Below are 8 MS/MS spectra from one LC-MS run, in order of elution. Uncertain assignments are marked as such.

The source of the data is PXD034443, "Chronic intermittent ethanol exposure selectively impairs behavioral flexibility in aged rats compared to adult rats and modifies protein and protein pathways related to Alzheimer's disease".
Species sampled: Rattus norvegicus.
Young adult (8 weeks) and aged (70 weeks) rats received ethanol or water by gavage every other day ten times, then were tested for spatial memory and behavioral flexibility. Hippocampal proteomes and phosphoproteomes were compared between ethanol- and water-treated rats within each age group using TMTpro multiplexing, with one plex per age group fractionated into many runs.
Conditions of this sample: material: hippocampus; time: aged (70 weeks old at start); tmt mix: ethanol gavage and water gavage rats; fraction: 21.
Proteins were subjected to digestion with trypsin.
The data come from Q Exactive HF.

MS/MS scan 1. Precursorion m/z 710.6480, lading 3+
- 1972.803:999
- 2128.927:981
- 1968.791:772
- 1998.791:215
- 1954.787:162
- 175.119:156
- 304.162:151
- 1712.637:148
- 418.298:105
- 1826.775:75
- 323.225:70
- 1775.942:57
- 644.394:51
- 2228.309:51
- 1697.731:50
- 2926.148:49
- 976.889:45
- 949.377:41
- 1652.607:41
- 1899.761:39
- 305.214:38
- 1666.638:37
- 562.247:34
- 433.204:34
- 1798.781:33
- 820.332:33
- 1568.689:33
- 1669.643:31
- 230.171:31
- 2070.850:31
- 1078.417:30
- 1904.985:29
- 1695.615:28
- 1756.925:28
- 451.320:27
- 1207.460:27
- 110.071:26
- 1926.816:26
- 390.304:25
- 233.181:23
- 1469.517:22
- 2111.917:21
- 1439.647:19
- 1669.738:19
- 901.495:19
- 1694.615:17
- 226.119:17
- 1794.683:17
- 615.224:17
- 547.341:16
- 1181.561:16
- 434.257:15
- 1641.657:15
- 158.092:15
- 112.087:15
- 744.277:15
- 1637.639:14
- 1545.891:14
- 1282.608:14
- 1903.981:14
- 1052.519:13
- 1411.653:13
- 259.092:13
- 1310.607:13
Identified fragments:
m/z 175.12: y1
m/z 304.16: y2
m/z 433.20: y3
m/z 562.25: y4
m/z 820.33: y6
m/z 949.38: y7
m/z 1078.42: y8
m/z 615.22: y9++
m/z 1712.64: y13
m/z 418.30: b1
m/z 644.39: b3
m/z 901.50: b5
m/z 1052.52: b6
m/z 1181.56: b7
m/z 1310.61: b8
m/z 1439.65: b9
m/z 1568.69: b10
m/z 1697.73: b11
m/z 1826.78: b12
m/z 158.09: y1-NH3
m/z 1469.52: y11-NH3
m/z 1694.62: y13-H2O
m/z 1695.62: y13-NH3
m/z 390.30: a1
m/z 1282.61: a8
m/z 1411.65: a9
m/z 1669.74: a11
m/z 1798.78: a12
m/z 112.09: imm. R-NH3
m/z 305.21: intact tag
Potential peptides:
  [TMTpro]-LPEQEEEEEEEEER + a sodium ion in place of a proton (+21.982 Da) (site open) | 90%

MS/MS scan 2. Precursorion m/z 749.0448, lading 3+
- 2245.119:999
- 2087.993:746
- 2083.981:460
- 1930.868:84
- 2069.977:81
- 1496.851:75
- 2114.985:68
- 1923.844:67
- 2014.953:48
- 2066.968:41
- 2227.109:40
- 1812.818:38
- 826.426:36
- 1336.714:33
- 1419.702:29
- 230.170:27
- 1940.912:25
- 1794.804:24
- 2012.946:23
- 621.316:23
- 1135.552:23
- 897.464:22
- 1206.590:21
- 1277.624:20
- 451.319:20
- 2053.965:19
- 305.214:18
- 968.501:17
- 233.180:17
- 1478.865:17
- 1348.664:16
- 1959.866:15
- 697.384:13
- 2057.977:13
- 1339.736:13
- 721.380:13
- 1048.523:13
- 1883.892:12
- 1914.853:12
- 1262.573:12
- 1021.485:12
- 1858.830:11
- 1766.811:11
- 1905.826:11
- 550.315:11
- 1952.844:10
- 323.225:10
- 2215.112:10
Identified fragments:
m/z 451.32: y1
m/z 1048.52: y8
m/z 1135.55: y9
m/z 1206.59: y10
m/z 1277.62: y11
m/z 1348.66: y12
m/z 1419.70: y13
m/z 1883.89: y17
m/z 550.32: b3
m/z 697.38: b4
m/z 826.43: b5
m/z 897.46: b6
m/z 968.50: b7
m/z 1794.80: b17
m/z 1766.81: a17
m/z 2245.12: parent
m/z 305.21: intact tag
Potential peptides:
  [TMTpro]-GTSFEAAAASGGSASSEK[TMTpro] with a sodium ion in place of a proton (+21.982 Da) (unlocalised) | 40%

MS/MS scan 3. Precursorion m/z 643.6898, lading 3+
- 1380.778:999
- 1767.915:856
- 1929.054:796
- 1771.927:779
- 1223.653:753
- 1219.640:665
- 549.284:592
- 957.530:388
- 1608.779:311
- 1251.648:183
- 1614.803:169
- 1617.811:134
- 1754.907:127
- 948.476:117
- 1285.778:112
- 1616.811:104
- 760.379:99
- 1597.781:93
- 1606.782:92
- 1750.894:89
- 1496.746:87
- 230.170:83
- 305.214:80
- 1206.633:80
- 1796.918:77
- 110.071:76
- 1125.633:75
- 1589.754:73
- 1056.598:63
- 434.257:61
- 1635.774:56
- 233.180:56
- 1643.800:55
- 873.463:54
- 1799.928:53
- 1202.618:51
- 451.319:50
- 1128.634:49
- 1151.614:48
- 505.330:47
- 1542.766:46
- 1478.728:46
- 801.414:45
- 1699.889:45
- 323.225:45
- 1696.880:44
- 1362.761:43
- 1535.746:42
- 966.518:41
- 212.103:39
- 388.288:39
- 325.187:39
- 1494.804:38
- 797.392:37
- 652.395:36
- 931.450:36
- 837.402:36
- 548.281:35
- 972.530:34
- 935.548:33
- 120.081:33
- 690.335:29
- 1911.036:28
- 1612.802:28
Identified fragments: -
Potential peptides: not identified

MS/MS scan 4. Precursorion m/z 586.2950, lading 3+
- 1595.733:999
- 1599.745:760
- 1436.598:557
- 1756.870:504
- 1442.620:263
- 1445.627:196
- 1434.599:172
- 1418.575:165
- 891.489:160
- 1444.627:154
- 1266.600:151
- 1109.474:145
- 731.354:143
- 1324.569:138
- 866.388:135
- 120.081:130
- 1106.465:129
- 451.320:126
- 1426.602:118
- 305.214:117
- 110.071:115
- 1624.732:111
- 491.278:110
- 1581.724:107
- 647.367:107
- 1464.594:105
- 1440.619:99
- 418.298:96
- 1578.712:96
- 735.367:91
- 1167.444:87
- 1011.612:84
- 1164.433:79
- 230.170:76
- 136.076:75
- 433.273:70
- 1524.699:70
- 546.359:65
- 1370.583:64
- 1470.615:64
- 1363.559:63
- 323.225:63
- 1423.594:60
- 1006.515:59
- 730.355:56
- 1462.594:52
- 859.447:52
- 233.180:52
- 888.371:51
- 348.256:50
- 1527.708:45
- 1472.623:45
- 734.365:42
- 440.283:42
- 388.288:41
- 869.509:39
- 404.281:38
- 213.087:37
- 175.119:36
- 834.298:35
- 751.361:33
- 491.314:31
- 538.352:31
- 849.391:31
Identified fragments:
m/z 451.32: y1
m/z 538.35: y2
m/z 869.51: y5
m/z 1006.52: y6
m/z 1266.60: y8
m/z 491.28: b2
m/z 751.36: b4
m/z 888.37: b5
m/z 348.26: a1
m/z 1756.87: parent
m/z 305.21: intact tag
Potential peptides:
  [TMTpro]-ADMEDLMSSK[TMTpro] plus a sodium ion in place of a proton (+21.982 Da), site not determined | 40%

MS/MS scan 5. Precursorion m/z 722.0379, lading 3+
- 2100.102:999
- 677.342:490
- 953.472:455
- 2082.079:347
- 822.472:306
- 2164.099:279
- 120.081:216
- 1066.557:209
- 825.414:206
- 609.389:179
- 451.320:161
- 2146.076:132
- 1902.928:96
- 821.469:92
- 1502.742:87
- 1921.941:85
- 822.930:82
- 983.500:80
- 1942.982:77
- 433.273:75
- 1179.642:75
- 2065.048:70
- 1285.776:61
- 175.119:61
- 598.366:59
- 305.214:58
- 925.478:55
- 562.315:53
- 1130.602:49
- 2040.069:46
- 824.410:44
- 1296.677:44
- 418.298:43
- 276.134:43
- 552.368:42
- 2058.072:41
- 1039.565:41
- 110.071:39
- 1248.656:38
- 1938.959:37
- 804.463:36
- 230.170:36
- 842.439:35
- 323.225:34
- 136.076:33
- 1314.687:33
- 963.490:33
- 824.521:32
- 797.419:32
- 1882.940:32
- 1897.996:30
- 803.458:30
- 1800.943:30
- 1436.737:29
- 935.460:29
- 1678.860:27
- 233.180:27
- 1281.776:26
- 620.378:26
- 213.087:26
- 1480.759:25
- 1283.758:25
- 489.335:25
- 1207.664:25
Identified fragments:
m/z 175.12: y1
m/z 935.46: y9
m/z 1502.74: b10
m/z 598.37: y6-CH4SO
m/z 1248.66: y12-CH4SO
m/z 2164.10: parent
m/z 120.08: imm. F
m/z 305.21: intact tag
Potential peptides:
  [TMTpro]-RFDEILEASDGIM[Oxidation]VAR + a sodium ion in place of a proton (+21.982 Da) (site open) | 15%
  [TMTpro]-MALRPSEGDGSAGRWNR | 10%
More than one sequence is compatible with the scan.

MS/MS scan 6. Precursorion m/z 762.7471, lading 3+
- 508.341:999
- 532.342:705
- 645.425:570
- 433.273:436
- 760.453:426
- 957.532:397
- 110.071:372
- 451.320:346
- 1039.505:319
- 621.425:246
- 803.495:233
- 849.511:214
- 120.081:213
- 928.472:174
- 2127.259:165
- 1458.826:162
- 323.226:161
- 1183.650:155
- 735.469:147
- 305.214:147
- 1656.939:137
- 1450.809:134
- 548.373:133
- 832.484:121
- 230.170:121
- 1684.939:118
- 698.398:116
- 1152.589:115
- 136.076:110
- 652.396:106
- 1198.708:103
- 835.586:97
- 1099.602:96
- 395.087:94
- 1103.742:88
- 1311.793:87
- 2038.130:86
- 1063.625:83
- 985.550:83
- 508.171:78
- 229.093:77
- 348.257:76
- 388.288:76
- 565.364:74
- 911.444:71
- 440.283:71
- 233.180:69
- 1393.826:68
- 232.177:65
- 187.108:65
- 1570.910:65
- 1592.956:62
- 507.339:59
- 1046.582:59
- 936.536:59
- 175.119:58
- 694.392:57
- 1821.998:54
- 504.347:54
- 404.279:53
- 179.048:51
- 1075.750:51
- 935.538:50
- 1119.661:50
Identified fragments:
m/z 451.32: y1
m/z 508.34: y2
m/z 621.43: y3
m/z 735.47: y4
m/z 849.51: y5
m/z 433.27: b1
m/z 532.34: b2
m/z 645.43: b3
m/z 760.45: b4
m/z 911.44: b5
m/z 1039.51: b6
m/z 1152.59: b7
m/z 832.48: y5-NH3
m/z 1046.58: y7-NH3
m/z 504.35: a2
m/z 229.09: NN internal
m/z 395.09: DC[Trioxidation]Q internal
m/z 508.17: IDC[Trioxidation]Q internal
m/z 305.21: intact tag
Potential peptides:
  [TMTpro]-QVIDC[Trioxidation]QLADVNNLGK[TMTpro] | 90%

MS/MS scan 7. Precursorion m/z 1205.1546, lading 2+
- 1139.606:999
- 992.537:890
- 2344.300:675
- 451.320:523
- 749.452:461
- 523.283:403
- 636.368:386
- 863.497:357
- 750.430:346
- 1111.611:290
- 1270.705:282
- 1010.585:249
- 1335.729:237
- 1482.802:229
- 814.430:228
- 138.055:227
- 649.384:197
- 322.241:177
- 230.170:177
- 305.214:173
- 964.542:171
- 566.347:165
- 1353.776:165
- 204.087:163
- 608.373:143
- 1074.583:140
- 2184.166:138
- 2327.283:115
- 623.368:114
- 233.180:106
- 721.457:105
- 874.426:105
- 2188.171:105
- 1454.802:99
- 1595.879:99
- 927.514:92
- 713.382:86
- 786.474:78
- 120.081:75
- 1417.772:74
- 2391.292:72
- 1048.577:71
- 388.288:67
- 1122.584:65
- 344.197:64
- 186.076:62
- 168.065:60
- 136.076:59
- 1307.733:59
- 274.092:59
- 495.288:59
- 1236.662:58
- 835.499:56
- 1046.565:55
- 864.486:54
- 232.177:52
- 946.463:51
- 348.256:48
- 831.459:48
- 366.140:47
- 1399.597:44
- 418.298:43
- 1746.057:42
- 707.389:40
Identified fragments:
m/z 451.32: y1
m/z 566.35: y2
m/z 713.38: y3
m/z 814.43: y4
m/z 927.51: y5
m/z 1074.58: y6
m/z 1270.71: y8
m/z 1417.77: y9
m/z 523.28: b1
m/z 636.37: b2
m/z 749.45: b3
m/z 863.50: b4
m/z 992.54: b5
m/z 1139.61: b6
m/z 1236.66: b7
m/z 1335.73: b8
m/z 1482.80: b9
m/z 1595.88: b10
m/z 649.38: y3-CH4SO
m/z 750.43: y4-CH4SO
m/z 1010.59: y6-CH4SO
m/z 1353.78: y9-CH4SO
m/z 1122.58: b6-NH3
m/z 495.29: a1
m/z 608.37: a2
m/z 721.46: a3
m/z 835.50: a4
m/z 964.54: a5
m/z 1111.61: a6
m/z 1307.73: a8
m/z 1454.80: a9
m/z 344.20: FPV internal
m/z 120.08: imm. F
m/z 305.21: intact tag
Potential peptides:
  [TMTpro]-W[Dioxidation]LLNEFPVFITM[Oxidation]DK[TMTpro] | 90%

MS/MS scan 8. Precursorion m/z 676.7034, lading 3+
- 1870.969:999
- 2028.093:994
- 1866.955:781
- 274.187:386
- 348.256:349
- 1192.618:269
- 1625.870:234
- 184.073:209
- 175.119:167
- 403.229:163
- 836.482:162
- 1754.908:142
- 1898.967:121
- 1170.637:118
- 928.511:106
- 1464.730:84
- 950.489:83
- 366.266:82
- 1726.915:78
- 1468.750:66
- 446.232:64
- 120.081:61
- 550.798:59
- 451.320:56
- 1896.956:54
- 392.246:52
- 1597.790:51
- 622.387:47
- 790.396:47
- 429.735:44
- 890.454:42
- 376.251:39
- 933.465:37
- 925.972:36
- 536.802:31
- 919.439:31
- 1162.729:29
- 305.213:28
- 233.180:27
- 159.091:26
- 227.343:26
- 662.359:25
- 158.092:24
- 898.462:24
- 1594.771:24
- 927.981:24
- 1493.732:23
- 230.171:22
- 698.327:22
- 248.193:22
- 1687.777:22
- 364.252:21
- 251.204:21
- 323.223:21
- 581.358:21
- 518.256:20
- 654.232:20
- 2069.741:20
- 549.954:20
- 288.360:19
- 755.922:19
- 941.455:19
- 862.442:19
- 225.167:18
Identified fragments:
m/z 175.12: y1
m/z 274.19: y2
m/z 403.23: y3
m/z 518.26: y4
m/z 928.51: y8
m/z 1192.62: y10
m/z 376.25: b1
m/z 622.39: b3
m/z 836.48: b5
m/z 1625.87: b12
m/z 1754.91: b13
m/z 158.09: y1-NH3
m/z 348.26: a1
m/z 1726.92: a13
m/z 2028.09: parent
m/z 120.08: imm. F
m/z 305.21: intact tag
Potential peptides:
  [TMTpro]-AVFVDLEPTVIDEVR and a sodium ion in place of a proton (+21.982 Da), position not fixed by the fragments | 90%